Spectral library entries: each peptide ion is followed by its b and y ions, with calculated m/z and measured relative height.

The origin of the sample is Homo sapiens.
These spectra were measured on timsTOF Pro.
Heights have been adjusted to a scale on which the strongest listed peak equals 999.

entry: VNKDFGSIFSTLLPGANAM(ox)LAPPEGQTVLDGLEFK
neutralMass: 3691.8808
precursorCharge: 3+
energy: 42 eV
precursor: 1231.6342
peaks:
> 765.396	843 <y14^2>
> 800.914	559 <y15^2>
> 861.446	522 <b8>
> 1008.515	467 <b9>
> 1047.040	724 <b20^2>
> 1082.559	632 <b21^2>
> 1136.070	889 <y22^2>
> 1192.612	412 <y23^2>
> 1244.133	999 <b24^2>
> 1249.154	578 <y24^2>
> 1309.679	358 <b12>
> 1529.785	211 <y14>

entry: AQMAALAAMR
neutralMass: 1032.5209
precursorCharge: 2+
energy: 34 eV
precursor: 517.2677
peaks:
> 561.318	322 <y5>
> 632.355	314 <y6>
> 703.392	999 <y7>
> 834.432	743 <y8>
> 962.491	429 <y9>

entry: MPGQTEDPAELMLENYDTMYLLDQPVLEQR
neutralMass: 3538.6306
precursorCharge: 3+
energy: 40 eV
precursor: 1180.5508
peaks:
> 303.178	584 <y2>
> 432.220	508 <y3>
> 515.228	593 <b5>
> 545.304	593 <y4>
> 644.373	533 <y5>
> 741.425	999 <y6>
> 759.298	347 <b7>
> 803.419	533 <y13^2>
> 869.484	559 <y7>
> 927.388	829 <b9>
> 984.511	271 <y8>
> 999.485	279 <y16^2>
> 1097.595	559 <y9>
> 1169.514	779 <b11>
> 1210.679	220 <y10>
> 1373.742	525 <y11>

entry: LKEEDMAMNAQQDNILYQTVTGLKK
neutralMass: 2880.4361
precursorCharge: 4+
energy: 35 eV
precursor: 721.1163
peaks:
> 308.153	688 <b5^2>
> 371.229	385 <b3>
> 437.771	525 <y8^2>
> 445.313	503 <y4>
> 500.271	511 <b4>
> 519.303	674 <y9^2>
> 531.733	377 <b9^2>
> 546.361	548 <y5>
> 567.252	984 <b10^2>
> 575.845	843 <y10^2>
> 615.298	518 <b5>
> 695.310	570 <b12^2>
> 746.339	688 <b6>
> 746.477	607 <y7>
> 746.922	666 <y13^2>
> 810.951	377 <y14^2>
> 817.376	688 <b7>
> 874.536	999 <y8>
> 874.981	570 <y15^2>
> 910.499	407 <y16^2>
> 948.417	880 <b8>
> 967.521	696 <y17^2>
> 1033.041	570 <y18^2>
> 1037.599	392 <y9>
> 1062.459	222 <b9>
> 1068.560	281 <y19^2>
> 1133.497	170 <b10>
> 1134.080	414 <y20^2>
> 1150.683	659 <y10>
> 1263.767	548 <y11>
> 1492.837	444 <y13>

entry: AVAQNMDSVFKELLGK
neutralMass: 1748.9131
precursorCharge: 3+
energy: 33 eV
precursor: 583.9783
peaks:
> 370.208	627 <b4>
> 430.302	544 <y4>
> 559.345	427 <y5>
> 568.322	999 <y10^2>
> 633.842	827 <y11^2>
> 687.440	200 <y6>
> 690.863	241 <y12^2>
> 790.411	441 <y14^2>
> 834.508	427 <y7>
> 1020.609	496 <y9>
> 1135.636	76 <y10>
> 1266.676	207 <y11>

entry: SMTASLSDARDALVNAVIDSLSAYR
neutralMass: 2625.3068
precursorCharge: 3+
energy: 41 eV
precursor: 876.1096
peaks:
> 320.127	814 <b3>
> 391.165	540 <b4>
> 409.219	873 <y3>
> 478.197	348 <b5>
> 496.251	503 <y4>
> 568.256	429 <b11^2>
> 603.775	599 <b12^2>
> 609.336	525 <y5>
> 660.317	67 <b13^2>
> 696.367	637 <y6>
> 766.872	666 <b15^2>
> 802.391	733 <b16^2>
> 803.925	518 <y15^2>
> 811.394	999 <y7>
> 851.925	444 <b17^2>
> 864.377	303 <b9>
> 924.479	747 <y8>
> 975.008	696 <y18^2>
> 1018.524	696 <y19^2>
> 1023.547	511 <y9>
> 1075.066	977 <y20^2>
> 1094.584	244 <y10>
> 1118.582	377 <y21^2>
> 1204.624	651 <y23^2>
> 1206.542	281 <b12>
> 1208.627	703 <y11>
> 1307.695	333 <y12>
> 1319.626	533 <b13>
> 1420.779	81 <y13>

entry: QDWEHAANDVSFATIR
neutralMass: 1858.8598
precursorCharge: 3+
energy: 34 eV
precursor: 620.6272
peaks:
> 288.203	284 <y2>
> 389.251	160 <y3>
> 460.288	225 <y4>
> 476.699	334 <b8^2>
> 607.356	999 <y5>
> 651.333	337 <y12^2>
> 694.388	706 <y6>
> 696.274	340 <b5>
> 715.855	423 <y13^2>
> 767.311	257 <b6>
> 793.457	426 <y7>
> 838.348	210 <b7>
> 908.484	160 <y8>
> 1022.527	151 <y9>
> 1067.418	192 <b9>
> 1166.486	121 <b10>
> 1253.518	142 <b11>

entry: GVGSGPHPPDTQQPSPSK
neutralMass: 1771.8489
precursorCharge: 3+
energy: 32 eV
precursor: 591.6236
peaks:
> 331.198	999 <y3>
> 515.282	456 <y5>
> 591.293	612 <y11^2>
> 643.341	181 <y6>
> 708.349	524 <y13^2>
> 808.887	937 <y16^2>
> 872.447	362 <y8>
> 901.416	481 <b10>
> 1181.580	250 <y11>

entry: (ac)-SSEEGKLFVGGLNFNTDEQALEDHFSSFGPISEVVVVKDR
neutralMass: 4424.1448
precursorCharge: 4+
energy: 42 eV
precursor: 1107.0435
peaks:
> 517.309	468 <y4>
> 567.277	999 <b11^2>
> 616.378	406 <y5>
> 623.819	406 <b12^2>
> 649.377	780 <y12^2>
> 715.446	663 <y6>
> 754.375	601 <b14^2>
> 773.368	367 <b7>
> 814.515	515 <y7>
> 920.436	382 <b8>
> 1030.589	539 <y9>
> 1246.631	702 <b12>

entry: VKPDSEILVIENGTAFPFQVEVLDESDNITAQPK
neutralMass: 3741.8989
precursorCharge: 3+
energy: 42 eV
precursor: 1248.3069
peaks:
> 443.261	598 <y4>
> 544.309	999 <y5>
> 769.409	500 <b7>
> 857.457	687 <b16^2>
> 882.493	392 <b8>
> 886.463	571 <y8>
> 973.495	428 <y9>
> 981.562	410 <b9>
> 1015.508	508 <y18^2>
> 1094.646	500 <b10>
> 1207.136	535 <b22^2>
> 1217.564	544 <y11>
> 1263.678	598 <b23^2>
> 1429.717	526 <y13>
> 1558.760	446 <y14>

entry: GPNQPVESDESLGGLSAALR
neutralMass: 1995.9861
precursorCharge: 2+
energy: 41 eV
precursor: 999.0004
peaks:
> 722.347	999 <b7>
> 924.406	302 <b9>
> 944.552	281 <y10>
> 1053.448	916 <b10>
> 1188.622	635 <y12>
> 1275.654	312 <y13>
> 1404.697	562 <y14>